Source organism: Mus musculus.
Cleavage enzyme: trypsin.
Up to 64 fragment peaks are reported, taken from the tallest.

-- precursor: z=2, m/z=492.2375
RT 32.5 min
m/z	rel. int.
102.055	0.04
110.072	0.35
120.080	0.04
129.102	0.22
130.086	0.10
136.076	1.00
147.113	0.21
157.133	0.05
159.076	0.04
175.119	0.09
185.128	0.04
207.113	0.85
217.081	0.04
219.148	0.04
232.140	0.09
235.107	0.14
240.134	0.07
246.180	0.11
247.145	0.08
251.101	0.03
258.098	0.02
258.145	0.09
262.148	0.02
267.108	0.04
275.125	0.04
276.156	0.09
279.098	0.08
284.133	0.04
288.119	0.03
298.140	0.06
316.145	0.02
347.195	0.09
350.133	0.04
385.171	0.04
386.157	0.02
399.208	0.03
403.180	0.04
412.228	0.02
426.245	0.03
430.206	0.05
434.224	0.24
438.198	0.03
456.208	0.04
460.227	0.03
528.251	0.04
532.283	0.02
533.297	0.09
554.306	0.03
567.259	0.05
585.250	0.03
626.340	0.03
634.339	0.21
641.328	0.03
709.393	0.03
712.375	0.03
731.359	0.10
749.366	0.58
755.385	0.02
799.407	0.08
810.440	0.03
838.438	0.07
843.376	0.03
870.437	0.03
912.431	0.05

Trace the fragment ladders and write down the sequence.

The 2+ precursor at m/z 492.2375 corresponds to a neutral mass of 982.460 Da.

Beginning at water plus a proton (19.018), read the y ions from the C-terminus:
y1 147.113: +128.095 = K
y2 276.156: +129.043 = E
y3 347.195: +71.039 = A
y4 434.224: +87.029 = S
y5 533.297: +99.073 = V
y6 634.339: +101.042 = T
y7 749.366: +115.027 = D
y8 912.431: +163.065 = Y
Last y -> MH+ (whole peptide): 71.04 = A

b series (read from the N-terminus; start 1.007, a proton):
b2 235.107: +234.100 = maybe A + Y, or F + S, or H + P; order not shown
b3 350.133: +115.026 = D

The matched peptide is AYDTVSAEK, calculated mass 982.461 Da.

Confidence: 99%
Annotation: {"136.076": "Imm-Y", "207.113": "a2", "749.366": "y7", "434.224": "y4", "129.102": "y1-H2O", "634.339": "y6", "147.113": "y1", "235.107": "b2", "731.359": "y7-H2O", "130.086": "y1-NH3", "347.195": "y3", "533.297": "y5", "258.145": "y2-H2O", "276.156": "y2", "279.098": "int YD", "912.431": "y8", "217.081": "int DT", "350.133": "b3", "159.076": "int SA", "403.180": "int DTVS", "102.055": "Imm-E", "251.101": "int YD-CO", "288.119": "int SAE"}